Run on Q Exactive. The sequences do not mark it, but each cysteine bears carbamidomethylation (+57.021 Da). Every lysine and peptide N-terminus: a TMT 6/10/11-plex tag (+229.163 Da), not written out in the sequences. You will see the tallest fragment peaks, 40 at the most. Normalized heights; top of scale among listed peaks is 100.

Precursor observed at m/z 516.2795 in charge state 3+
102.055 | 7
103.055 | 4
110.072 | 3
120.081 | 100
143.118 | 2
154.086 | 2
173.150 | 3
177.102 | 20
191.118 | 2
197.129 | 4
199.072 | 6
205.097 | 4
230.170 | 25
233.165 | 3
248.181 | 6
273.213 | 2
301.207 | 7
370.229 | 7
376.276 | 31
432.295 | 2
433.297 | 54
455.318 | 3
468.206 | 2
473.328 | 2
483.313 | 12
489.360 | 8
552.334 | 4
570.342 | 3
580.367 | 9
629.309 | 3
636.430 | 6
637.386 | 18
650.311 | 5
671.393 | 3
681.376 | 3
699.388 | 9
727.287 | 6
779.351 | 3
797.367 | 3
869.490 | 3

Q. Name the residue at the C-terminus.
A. K (lysine).

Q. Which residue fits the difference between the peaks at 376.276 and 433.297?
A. Between the peaks lies a gap of 57.021, matching glycine (G), for which the residue mass is 57.021.

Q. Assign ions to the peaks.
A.
376.276 → y1 +K
433.297 → y2 +G
580.367 → y3 +F
637.386 → y4 +G
301.207 → b1 +A
468.206 → b2 +S[Phospho]
797.367 → b5 +LSE
370.229 → b2-H3PO4
483.313 → b3-H3PO4
570.342 → b4-H3PO4
650.311 → b4-H2O
699.388 → b5-H3PO4
779.351 → b5-H2O
869.490 → b7-H3PO4
273.213 → a1
177.102 → internal GF-CO
205.097 → internal GF
102.055 → immonium E
120.081 → immonium F
230.170 → cleaved tag

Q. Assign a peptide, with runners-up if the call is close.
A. AS[Phospho]LSEIGFGK 99%

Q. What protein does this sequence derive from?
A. Cyclin-dependent kinase 17 (CDK17, Q00537), residues 179 to 188.

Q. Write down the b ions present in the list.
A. b1, b2 and b5.

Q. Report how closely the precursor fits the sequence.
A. We calculate m/z 516.2809, so the error is -2.8 ppm.

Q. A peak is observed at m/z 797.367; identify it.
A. The annotation at m/z 797.367 is b5, which stands for the first 5 residues (ASLSE), charge 1+.